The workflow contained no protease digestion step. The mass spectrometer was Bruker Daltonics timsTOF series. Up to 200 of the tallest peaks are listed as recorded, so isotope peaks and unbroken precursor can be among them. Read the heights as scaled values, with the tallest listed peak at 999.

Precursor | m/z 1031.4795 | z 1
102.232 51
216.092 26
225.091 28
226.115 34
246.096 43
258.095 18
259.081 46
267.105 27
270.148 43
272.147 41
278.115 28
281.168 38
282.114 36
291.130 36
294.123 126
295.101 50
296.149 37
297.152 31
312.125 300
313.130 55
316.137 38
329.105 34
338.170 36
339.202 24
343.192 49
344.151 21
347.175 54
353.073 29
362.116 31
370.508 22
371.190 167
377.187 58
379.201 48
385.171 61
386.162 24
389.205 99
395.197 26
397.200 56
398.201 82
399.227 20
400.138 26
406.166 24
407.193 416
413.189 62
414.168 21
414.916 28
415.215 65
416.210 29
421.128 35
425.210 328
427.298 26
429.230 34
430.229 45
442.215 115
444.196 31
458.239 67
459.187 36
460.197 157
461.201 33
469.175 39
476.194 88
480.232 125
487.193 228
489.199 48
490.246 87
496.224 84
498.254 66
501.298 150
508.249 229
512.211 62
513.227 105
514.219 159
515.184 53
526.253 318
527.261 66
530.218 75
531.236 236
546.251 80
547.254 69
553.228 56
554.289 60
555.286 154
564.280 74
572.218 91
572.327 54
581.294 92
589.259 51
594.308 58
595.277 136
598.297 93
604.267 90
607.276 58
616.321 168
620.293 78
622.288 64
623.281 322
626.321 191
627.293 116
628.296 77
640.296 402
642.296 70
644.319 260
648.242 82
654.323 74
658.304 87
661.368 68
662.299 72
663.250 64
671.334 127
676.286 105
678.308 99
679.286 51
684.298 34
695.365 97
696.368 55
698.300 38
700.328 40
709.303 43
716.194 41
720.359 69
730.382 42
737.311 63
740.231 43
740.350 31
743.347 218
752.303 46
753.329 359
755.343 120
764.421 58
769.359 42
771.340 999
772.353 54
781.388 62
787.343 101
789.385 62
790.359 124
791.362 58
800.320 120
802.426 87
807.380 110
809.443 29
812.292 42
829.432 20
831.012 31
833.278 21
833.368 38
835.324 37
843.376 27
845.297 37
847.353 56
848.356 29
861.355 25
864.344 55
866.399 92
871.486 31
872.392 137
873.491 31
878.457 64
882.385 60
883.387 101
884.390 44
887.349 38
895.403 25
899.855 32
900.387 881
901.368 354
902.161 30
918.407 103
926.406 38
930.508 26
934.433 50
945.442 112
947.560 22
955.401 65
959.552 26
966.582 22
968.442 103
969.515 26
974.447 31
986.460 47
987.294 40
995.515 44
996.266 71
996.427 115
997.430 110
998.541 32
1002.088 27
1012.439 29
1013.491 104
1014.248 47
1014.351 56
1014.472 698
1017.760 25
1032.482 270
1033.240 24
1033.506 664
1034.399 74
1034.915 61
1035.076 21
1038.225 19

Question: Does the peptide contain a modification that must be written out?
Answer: No modification to report.

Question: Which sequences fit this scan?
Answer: SHSITNMEI, 99%

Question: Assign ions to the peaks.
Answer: {"216.092": "internal TN", "225.091": "b2+", "312.125": "b3+", "313.130": "b3+ 13C", "407.193": "b4-H2O+", "416.210": "internal SITN", "425.210": "b4+", "489.199": "y4-NH3+", "508.249": "b5-H2O+", "526.253": "b5+", "527.261": "b5+ 13C", "589.259": "y5-H2O+", "607.276": "y5+", "622.288": "b6-H2O+", "623.281": "b6-NH3+", "640.296": "b6+", "720.359": "y6+", "743.347": "a7+", "753.329": "b7-H2O+", "771.340": "b7+", "772.353": "b7+ 13C", "789.385": "y7-H2O+", "790.359": "y7-NH3+", "791.362": "y7-NH3+ 13C", "807.380": "y7+", "872.392": "a8+", "882.385": "b8-H2O+", "883.387": "b8-NH3+", "884.390": "b8-NH3+ 13C", "900.387": "b8+", "926.406": "y8-H2O+", "1013.491": "p-H2O+", "1014.472": "p-NH3+"}

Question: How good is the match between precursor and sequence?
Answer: The error is -3.0 ppm relative to the theoretical m/z of 1031.4826.

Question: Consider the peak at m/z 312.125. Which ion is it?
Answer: mz=312.125; ion=b3+; description=the first 3 residues (SHS), charge 1+

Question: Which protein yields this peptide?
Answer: Erbin (ERBIN, Q96RT1), residues 870 to 878.

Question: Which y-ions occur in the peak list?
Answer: y5, y6 and y7.